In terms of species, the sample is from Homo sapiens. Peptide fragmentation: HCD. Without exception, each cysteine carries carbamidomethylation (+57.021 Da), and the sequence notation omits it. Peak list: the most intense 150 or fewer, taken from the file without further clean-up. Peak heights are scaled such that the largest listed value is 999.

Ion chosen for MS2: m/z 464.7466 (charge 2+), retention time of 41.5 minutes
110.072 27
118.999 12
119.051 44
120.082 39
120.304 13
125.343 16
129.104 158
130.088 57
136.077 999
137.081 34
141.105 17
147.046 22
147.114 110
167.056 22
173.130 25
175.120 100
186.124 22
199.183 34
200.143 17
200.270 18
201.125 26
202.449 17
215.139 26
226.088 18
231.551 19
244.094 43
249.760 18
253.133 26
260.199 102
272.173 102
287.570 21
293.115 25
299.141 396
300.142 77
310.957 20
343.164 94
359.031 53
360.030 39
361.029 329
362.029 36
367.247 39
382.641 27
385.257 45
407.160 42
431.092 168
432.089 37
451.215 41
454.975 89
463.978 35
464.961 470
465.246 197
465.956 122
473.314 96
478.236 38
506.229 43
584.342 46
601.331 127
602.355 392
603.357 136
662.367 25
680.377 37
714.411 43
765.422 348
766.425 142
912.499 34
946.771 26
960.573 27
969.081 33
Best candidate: YYENVIK
ID confidence: firm
Modifications: none | Molecular formula: C44H65N9O13 | Calculated monoisotopic mass: 927.4702 Da | Precursor error: +9.1 ppm
Assignments: {"129.10": "y1-H2O", "130.09": "y1-NH3", "136.08": "imm. Y", "137.08": "imm. Y M+1", "147.11": "y1", "244.09": "int(EN)", "260.20": "y2", "293.12": "int(YE)", "299.14": "a2", "300.14": "a2 M+1", "343.16": "int(ENV)", "407.16": "int(YEN)", "473.31": "y4", "506.23": "int(YENV)", "584.34": "y5-H2O", "602.36": "y5", "603.36": "y5 M+1", "765.42": "y6", "766.43": "y6 M+1"}